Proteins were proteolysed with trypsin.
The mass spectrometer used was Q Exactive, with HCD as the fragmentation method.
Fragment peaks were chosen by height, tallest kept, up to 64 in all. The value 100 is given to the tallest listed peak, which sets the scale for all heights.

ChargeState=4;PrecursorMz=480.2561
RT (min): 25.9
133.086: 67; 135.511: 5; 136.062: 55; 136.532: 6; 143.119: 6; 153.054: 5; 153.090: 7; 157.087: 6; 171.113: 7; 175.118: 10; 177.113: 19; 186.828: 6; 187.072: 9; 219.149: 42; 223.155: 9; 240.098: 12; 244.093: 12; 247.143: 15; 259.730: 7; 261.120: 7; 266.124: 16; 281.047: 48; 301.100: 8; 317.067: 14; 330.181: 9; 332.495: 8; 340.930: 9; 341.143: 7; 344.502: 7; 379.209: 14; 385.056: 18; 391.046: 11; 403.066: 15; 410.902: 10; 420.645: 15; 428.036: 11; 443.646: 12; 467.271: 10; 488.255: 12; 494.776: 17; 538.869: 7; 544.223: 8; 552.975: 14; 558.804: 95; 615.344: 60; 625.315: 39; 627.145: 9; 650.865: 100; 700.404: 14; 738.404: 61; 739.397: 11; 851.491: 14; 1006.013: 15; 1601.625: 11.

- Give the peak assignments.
  y1	175.118
y4	488.255
y5	625.315
y6	738.404
y7	851.491
y8^2+	494.776
y8^3+	330.181
y10^2+	558.804
y11^2+	615.344
y12^2+	650.865
y13^2+	700.404
y13^3+	467.271
b3	244.093
VA-CO internal	143.119
VA internal	171.113
GE internal	187.072
FV-CO internal	219.149
FV internal	247.143
HQ internal	266.124
LHQ internal	379.209

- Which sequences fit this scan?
  GGEQFVALGAHLLHQGQR [99%]

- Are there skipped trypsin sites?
  There are none.

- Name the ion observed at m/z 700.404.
  It is y13^2+ at m/z 700.404: the last 13 residues (VALGAHLLHQGQR), charge 2+.

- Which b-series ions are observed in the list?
  b3.

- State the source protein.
  Periplasmic multidrug efflux lipoprotein (CCNA_01865, A0A0H3C8Z7), residues 336 to 353.